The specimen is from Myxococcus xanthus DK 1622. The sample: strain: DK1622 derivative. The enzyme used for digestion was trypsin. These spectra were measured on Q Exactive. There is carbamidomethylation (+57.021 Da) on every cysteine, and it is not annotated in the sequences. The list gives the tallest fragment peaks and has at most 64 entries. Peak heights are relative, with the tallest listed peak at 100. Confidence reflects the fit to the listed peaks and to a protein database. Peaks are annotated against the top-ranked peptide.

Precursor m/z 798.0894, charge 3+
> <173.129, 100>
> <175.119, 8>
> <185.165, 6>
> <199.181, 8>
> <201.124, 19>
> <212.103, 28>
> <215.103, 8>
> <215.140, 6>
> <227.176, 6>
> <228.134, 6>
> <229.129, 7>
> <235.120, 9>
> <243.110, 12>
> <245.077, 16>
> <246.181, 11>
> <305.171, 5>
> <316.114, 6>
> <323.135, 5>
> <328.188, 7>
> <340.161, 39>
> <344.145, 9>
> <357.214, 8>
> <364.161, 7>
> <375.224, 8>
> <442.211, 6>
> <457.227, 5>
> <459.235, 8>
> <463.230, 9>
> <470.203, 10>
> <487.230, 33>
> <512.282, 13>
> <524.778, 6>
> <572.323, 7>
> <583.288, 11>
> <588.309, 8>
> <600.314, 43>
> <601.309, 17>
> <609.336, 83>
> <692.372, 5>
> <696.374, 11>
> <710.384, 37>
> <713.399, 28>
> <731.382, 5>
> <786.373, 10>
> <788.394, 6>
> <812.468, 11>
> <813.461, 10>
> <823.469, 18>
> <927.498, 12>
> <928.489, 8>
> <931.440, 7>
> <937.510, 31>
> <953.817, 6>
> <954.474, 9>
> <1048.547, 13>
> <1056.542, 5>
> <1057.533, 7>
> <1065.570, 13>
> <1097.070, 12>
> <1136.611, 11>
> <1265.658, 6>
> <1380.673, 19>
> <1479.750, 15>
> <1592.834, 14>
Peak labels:
y2	246.181
y3	375.224
y4	512.282
y5	609.336
y5++	305.171
y6	710.384
y7	823.469
y8	937.510
y9	1065.570
y10	1136.611
y11	1265.658
y12	1380.673
y13	1479.750
y14	1592.834
y19+++	731.382
b2	201.124
y3-H2O	357.214
y6-H2O	692.372
y9-NH3	1048.547
y9-NH3++	524.778
a2	173.129
int(II-CO)	199.181
int(PN)	212.103
int(VD)	215.103
int(LT)	215.140
int(II)	227.176
int(NL)	228.134
int(PH)	235.120
int(NQ)	243.110
int(DE)	245.077
int(DEA)	316.114
int(IVD)	328.188
int(PNQ)	340.161
int(VDE)	344.145
int(PHE)	364.161
int(IVDE)	457.227
int(PHEV)	463.230
int(PNQF)	487.230
int(PNQFI)	600.314
int(PNQFII)	713.399
Best candidate: SLPNQFIIVDEAQNLTPHEVK
Confidence: high, 99%
Alternative assignments: none in contention
Modifications: none | Formula: C107H170N28O34 | Bonds covered: 14 of 20 | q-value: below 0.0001 | From protein: PhoH family protein (MXAN_3188, Q1D7I4) | Location: 352-372 | Taxon: Myxococcus xanthus | Measured neutral mass: 2391.246 Da